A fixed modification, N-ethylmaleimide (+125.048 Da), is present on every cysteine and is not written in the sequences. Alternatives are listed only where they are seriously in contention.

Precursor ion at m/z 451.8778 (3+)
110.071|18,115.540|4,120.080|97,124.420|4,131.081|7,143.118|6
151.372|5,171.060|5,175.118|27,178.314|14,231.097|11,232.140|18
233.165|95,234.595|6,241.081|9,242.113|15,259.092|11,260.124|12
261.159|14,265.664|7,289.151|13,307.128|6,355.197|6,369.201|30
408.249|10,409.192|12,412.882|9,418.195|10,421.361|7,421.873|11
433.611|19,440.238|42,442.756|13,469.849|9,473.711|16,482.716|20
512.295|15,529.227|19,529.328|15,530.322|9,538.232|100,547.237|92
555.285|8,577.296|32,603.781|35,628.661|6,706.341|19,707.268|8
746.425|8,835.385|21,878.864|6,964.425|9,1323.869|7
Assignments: H immonium 110.071, F immonium 120.080, y1 175.118, int(EE-CO) 231.097, y2 232.140, a2 233.165, int(EE-H2O) 241.081, int(EE) 259.092, b2 261.159, y5^2 289.151, y3 369.201, y7-H2O^2 409.192, y7^2 418.195, y4 440.238, y8-H2O^2 473.711, y8^2 482.716, y9-H2O^2 538.232, y9^2 547.237, y5 577.296, y10^2 603.781, y6 706.341, y7 835.385, y8 964.425
Suggested sequence: FIEEEEHAHGR
Probability: 0.99
Theoretical neutral mass: 1352.6109 Da | Matched intensity: 73% | Backbone bonds with an ion: 10 of 10 | Observed mass: 1352.612 Da | Residues whose order the peaks leave open: none

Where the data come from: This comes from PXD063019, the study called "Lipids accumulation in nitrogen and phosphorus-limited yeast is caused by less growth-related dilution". Species listed for the study: Yarrowia lipolytica and Rhodotorula toruloides. Experimental condition: strain: IFO0880; material: cells; method: label-free data-dependent acquisition, Orbitrap Fusion Lumos. The proteins underwent trypsin digestion. Fragmentation by HCD.